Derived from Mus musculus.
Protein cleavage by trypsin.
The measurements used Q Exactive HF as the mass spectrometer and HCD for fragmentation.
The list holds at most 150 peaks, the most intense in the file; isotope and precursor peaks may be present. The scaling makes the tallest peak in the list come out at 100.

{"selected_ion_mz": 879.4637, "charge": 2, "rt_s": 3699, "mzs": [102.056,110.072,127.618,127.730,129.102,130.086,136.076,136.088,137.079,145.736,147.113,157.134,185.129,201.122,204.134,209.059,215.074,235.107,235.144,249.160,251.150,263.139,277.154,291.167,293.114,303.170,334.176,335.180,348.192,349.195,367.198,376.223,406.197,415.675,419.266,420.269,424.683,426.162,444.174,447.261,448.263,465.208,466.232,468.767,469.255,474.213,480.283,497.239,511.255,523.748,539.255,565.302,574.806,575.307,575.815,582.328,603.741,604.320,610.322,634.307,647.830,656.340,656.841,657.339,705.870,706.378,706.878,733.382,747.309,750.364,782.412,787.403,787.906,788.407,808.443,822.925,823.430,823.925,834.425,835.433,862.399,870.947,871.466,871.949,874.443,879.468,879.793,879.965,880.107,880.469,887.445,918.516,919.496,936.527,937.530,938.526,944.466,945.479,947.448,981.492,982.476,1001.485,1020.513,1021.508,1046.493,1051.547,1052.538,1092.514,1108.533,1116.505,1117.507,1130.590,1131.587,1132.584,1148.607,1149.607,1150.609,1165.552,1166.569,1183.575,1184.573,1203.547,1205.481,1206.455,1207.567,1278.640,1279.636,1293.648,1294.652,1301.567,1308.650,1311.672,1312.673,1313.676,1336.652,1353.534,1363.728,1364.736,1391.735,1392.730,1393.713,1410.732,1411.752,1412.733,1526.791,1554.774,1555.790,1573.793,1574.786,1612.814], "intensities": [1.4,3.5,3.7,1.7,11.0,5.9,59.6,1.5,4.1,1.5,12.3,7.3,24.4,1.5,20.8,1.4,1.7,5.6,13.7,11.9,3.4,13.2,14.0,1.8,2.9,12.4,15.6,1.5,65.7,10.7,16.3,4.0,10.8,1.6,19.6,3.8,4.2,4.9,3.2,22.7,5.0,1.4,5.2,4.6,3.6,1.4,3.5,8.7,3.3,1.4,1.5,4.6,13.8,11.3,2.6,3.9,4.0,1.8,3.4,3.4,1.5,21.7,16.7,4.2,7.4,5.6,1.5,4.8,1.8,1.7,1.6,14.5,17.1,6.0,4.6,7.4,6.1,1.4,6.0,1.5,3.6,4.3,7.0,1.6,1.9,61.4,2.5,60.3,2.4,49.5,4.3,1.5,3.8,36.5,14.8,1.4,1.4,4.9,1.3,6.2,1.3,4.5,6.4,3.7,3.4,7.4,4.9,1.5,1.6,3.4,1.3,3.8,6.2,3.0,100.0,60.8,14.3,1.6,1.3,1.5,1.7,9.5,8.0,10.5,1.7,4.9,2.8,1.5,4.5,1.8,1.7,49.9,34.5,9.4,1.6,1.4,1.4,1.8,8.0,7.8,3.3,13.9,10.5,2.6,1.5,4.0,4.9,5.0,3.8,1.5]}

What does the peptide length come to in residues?
Number of residues: 15.

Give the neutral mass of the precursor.
Mass (neutral) 1756.913 Da, computed as (m/z − 1.00728) × 2.

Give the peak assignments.
y(1) = 147.113, y(2) = 204.134, y(3) = 367.198, y(4) = 480.283, y(8) = 936.527, y(8)++ = 468.767, y(9) = 1051.547, y(10) = 1148.607, y(10)++ = 574.806, y(11) = 1311.672, y(11)++ = 656.340, y(12) = 1410.732, y(12)++ = 705.870, y(13) = 1573.793, y(13)++ = 787.403, y(14)++ = 822.925, b(2) = 185.129, b(3) = 348.192, b(4) = 447.261, b(5) = 610.322, b(11) = 1278.640, b(12) = 1391.735, y(1)-H2O = 129.102, y(1)-NH3 = 130.086, y(8)-H2O = 918.516, y(8)-NH3 = 919.496, y(10)-H2O = 1130.590, y(10)-NH3 = 1131.587, y(11)-H2O = 1293.648, y(11)-NH3 = 1294.652, y(11)-NH3++ = 647.830, y(12)-NH3 = 1393.713, y(13)-H2O = 1555.790, a(2) = 157.134, a(4) = 419.266, a(5) = 582.328, precursor-NH3++ = 870.947, precursor++ = 879.468, int(AY) = 235.107, int(YV-CO) = 235.144, int(LY-CO) = 249.160, int(YV) = 263.139, int(LY) = 277.154, int(AYV) = 334.176, int(AYVY) = 497.239, imm Y = 136.076, imm Y iso1 = 137.079, int(AYV) iso1 = 335.180, b(3) iso1 = 349.195, a(4) iso1 = 420.269, b(4) iso1 = 448.263, y(10)++ iso1 = 575.307, y(11)++ iso1 = 656.841, y(11)++ iso2 = 657.339, y(12)++ iso1 = 706.378, y(12)++ iso2 = 706.878, y(13)++ iso1 = 787.906, y(13)++ iso2 = 788.407, y(14)++ iso1 = 823.430, y(14)++ iso2 = 823.925, precursor++ iso1 = 879.965, precursor++ iso2 = 880.469, y(8) iso1 = 937.530, y(8) iso2 = 938.526, y(10)-NH3 iso1 = 1132.584, y(10) iso1 = 1149.607, y(10) iso2 = 1150.609, b(11) iso1 = 1279.636, y(11) iso1 = 1312.673, y(11) iso2 = 1313.676, b(12) iso1 = 1392.730, y(13) iso1 = 1574.786

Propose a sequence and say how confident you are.
IAYVYPDQRTALYGK, 99%
Likely also present: LHDEDHTVVASNNGPAFTVEVDGSK/3 at m/z 880.08, with b(2) = 251.150, y(3) = 291.167, y(4) = 406.197, y(6) = 634.307, b(6) = 747.309, y(8) = 834.425, y(9) = 981.492, b(9) = 1046.493